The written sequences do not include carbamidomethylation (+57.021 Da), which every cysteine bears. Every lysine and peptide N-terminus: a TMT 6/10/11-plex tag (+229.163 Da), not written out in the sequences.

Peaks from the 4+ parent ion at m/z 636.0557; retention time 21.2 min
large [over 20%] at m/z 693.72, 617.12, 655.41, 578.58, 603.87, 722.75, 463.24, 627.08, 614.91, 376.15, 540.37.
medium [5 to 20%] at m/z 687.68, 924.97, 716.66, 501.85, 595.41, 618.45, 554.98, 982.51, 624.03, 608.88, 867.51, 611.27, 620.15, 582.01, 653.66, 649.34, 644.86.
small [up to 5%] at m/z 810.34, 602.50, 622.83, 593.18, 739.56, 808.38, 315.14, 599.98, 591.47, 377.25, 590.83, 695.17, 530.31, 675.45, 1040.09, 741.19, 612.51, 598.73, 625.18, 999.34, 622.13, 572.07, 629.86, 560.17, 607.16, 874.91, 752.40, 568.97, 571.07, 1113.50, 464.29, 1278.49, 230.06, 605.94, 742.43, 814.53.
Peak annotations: 376.15 [y1 +K], 463.24 [y2 +S], 578.58 [y3 +D], 808.38 [y5 +DD], 695.17 [b7^2], 752.40 [b8^2 +D], 540.37 [b9^3 +D], 867.51 [b10^2 +D], 924.97 [b11^2 +D], 617.12 [b11^3], 982.51 [b12^2 +D], 655.41 [b12^3], 1040.09 [b13^2 +D], 722.75 [b14^3 +S], 675.45 [y4-H2O], 693.72 [y4 or b13^3], 377.25 [y1 iso1], 464.29 [y2 iso1]
Putative peptide: RKEEEEEDDDDDDSK
Assignment confidence: very strong
Elemental formula: C94[13C]12H168N23[15N]3O45; Theoretical neutral mass: 2540.1970 Da; Mass error: -1.3 ppm; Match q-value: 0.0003; Observed mass: 2540.194 Da

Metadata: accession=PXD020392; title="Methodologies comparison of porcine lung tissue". The sample comes from Sus scrofa domesticus. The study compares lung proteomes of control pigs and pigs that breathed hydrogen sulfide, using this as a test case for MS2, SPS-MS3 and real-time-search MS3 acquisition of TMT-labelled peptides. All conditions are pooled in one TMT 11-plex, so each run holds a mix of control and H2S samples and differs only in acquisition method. Recorded for this sample: material: lung tissue; tmt mix: control and hydrogen sulfide inhalation lung samples; fraction: fraction 4. For digestion, trypsin was used. The measurements used Orbitrap Fusion Lumos as the mass spectrometer and CID for fragmentation. Fragment m/z values are accurate only to about 0.5.